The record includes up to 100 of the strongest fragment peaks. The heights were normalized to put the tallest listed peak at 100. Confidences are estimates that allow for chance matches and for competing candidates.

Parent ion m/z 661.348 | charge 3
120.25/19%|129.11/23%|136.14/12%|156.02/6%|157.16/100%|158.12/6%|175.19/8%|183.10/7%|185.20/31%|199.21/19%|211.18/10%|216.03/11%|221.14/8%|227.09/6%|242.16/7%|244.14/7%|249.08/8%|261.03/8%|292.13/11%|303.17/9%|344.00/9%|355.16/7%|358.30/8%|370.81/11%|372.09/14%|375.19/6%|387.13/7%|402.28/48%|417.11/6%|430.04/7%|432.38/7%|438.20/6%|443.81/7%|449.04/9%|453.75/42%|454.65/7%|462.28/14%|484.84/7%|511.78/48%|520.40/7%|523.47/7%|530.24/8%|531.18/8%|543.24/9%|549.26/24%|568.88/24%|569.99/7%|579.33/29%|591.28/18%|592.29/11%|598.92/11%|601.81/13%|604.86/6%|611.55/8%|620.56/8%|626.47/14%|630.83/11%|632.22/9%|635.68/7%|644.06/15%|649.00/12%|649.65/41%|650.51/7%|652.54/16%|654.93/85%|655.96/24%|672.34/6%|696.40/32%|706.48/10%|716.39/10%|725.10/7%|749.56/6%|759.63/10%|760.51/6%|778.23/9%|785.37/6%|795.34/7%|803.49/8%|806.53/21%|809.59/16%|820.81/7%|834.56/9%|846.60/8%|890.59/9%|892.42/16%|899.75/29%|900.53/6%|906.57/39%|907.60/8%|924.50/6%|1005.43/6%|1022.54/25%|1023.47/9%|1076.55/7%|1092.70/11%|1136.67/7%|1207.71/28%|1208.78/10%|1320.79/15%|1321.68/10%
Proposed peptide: AIADYKIN[Deamidated]GEPLFFPSAK
How sure: firm, 98%
Also possible: nothing close
Mods: deamidation on N8; Calculated monoisotopic mass: 1981.0197 Da; Intensity explained: 38%; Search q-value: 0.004; Observed mass: 1981.022 Da
Annotation:
immonium F	120.25
y1-H2O	129.11
immonium Y	136.14
a2	157.16
b2	185.20
y4	402.28
y8++	453.75
y5	549.26
b12++	644.06
y6	696.40
y13++	725.10
y14++	806.53
y7	809.59
b8 or y16-H2O++	890.59
y16++	899.75
y8	906.57
y8 iso1	907.60
b10	1076.55
y10	1092.70
y11	1207.71
y11 iso1	1208.78
y12	1320.79
y12 iso1	1321.68

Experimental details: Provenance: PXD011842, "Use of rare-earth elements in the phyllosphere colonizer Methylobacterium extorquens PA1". The sample derives from Methylorubrum extorquens PA1. The sample: strain: PA1; material: bacterial cells; setting: in planta (Arabidopsis thaliana phyllosphere). Proteins were cut into peptides with trypsin. Data were collected with HCD fragmentation on Orbitrap Fusion. Fragment tolerance: 0.5 m/z.